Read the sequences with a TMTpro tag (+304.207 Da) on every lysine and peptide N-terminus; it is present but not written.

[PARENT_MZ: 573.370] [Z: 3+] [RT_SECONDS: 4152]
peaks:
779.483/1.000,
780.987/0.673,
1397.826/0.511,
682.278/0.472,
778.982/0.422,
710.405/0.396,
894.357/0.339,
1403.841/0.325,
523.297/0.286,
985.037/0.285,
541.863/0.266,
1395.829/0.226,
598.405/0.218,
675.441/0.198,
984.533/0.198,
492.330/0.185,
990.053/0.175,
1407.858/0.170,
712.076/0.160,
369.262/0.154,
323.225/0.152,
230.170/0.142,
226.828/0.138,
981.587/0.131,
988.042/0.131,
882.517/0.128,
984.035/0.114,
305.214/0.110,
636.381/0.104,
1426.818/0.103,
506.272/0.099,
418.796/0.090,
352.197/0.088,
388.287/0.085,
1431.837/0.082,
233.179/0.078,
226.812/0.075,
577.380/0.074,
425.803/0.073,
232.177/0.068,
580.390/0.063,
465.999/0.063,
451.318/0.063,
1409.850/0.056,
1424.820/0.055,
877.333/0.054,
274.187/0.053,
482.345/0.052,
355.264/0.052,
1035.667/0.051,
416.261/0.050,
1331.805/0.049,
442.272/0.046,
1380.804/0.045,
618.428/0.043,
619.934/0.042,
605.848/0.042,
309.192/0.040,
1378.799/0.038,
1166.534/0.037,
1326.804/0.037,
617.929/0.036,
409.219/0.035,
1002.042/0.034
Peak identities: 523.297 y5 | 636.381 y6 +L | 882.517 y8 +FV | 981.587 y9 +V | 369.262 b1++ +K | 418.796 b2++ +V | 492.330 b3++ +F | 541.863 b4++ +V | 598.405 b5++ +L | 675.441 b7++ +PG | 352.197 y3-NH3 | 409.219 y4-NH3 | 506.272 y5-NH3 | 305.214 intact tag
Best candidate: KVFVLPGPPR [99%]
Theoretical neutral mass: 1717.0900 Da | Intensity explained: 21% | Bonds covered: 6 of 9 | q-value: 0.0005 | Protein: Nucleotide-utilizing enzyme (cinA, Q6MNP3) | Position in protein: 28-37 | Organism: Bdellovibrio bacteriovorus | Observed mass: 1717.088 Da | Residues whose order the peaks leave open: P6-G7, P8-R10

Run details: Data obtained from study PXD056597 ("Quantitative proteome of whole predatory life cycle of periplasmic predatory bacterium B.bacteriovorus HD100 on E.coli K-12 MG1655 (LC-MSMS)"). Species of origin: Bdellovibrio bacteriovorus HD100. Enzyme used for proteolysis: trypsin. Measurements were performed with Orbitrap Fusion Lumos as the instrument.